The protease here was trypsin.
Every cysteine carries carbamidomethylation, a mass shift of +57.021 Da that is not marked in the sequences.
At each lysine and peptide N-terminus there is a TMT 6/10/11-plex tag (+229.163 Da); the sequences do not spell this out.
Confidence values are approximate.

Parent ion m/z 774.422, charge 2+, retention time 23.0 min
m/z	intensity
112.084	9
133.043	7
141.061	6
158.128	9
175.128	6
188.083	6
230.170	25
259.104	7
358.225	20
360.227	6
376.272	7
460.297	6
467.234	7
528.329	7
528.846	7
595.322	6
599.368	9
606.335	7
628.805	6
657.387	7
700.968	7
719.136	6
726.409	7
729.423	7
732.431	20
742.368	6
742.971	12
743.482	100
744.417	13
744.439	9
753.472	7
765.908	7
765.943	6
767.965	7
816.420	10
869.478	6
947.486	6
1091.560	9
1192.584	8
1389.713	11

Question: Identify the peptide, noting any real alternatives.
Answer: QVAACGPVCK
Estimated confidence: very high
Close rivals: none

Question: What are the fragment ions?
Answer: C(cam) immonium = 133.043, tag ion = 230.170, b1 = 358.225, y1 = 376.272, b3 = 528.329, b4 = 599.368, y4 = 732.431, b5-17 = 742.368, prec-17^2 = 765.908, b6 = 816.420, y8 = 1091.560

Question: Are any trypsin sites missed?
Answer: Zero.

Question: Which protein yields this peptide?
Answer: F-box-like (HaLaN_14499, A0A699Z8B2, Haematococcus lacustris), residues 30 to 39.